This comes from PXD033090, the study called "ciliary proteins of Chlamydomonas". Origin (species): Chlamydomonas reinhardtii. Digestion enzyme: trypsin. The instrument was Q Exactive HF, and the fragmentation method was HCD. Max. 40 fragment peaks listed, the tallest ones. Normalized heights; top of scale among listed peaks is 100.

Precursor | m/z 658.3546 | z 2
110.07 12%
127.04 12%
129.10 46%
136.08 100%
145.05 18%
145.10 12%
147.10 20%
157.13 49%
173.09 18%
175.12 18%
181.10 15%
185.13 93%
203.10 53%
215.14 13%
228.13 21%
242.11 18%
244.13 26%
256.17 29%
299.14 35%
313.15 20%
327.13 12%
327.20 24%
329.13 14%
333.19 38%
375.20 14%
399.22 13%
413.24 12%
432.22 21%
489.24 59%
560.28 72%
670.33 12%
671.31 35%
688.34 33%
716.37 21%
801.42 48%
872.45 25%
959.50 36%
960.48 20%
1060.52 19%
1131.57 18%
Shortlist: {"LAATSALQAGGGGGGK": "99%"}
Calculated monoisotopic mass: 1314.6892 Da
Precursor mass error: +4.2 ppm
Matched intensity: 56%
Bond coverage: 10 of 15
Species: Chlamydomonas reinhardtii
Precursor neutral mass: 1314.695 Da
Stretches of unproven order: L1-A2, G12-K16
Fragment ions:
129.10 → y1-H2O+
145.10 → int(AT-CO)
157.13 → a2+
173.09 → int(AT)
185.13 → b2+
244.13 → y3-NH3+
256.17 → b3+
375.20 → y5+
432.22 → y6+
489.24 → y7+
560.28 → y8+
671.31 → y9-NH3+
688.34 → y9+
801.42 → y10+
872.45 → y11+
959.50 → y12+
1060.52 → y13+
1131.57 → y14+